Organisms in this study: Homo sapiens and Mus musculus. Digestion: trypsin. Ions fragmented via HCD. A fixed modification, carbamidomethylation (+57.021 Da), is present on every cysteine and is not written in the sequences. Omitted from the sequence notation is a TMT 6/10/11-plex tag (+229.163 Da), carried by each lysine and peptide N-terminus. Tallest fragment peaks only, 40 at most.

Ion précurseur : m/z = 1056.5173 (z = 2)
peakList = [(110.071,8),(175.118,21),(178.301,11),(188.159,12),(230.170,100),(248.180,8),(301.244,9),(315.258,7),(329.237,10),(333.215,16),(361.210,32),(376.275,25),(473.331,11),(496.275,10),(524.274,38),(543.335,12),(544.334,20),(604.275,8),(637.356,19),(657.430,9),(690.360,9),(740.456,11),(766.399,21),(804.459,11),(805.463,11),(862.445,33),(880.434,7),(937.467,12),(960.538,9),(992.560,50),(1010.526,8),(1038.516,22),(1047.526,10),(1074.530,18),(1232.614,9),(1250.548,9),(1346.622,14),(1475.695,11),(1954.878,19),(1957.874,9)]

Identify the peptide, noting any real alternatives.
* MYLENGTPDTAAMALER (0.99)

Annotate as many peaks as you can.
y1 175.118, y6 690.360, y8 862.445, y10 1074.530, y12 1232.614, y13 1346.622, y14 1475.695, b1 361.210, b2 524.274, b3 637.356, b4 766.399, b5 880.434, b6 937.467, b7 1038.516, a1 333.215, a2 496.275, precursor-H2O++ 1047.526, cleaved tag 230.170

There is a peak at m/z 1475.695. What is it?
At m/z 1475.695: y14, corresponding to the last 14 residues (ENGTPDTAAMALER), charge 1+.

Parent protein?
Gamma-soluble NSF attachment protein (NAPG, Q99747, Homo sapiens), residues 104 to 120 (not unique: other genes encoding it, 1).

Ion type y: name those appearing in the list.
y1, y6, y8, y10, y12, y13 and y14.

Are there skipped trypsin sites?
Missed sites: 0.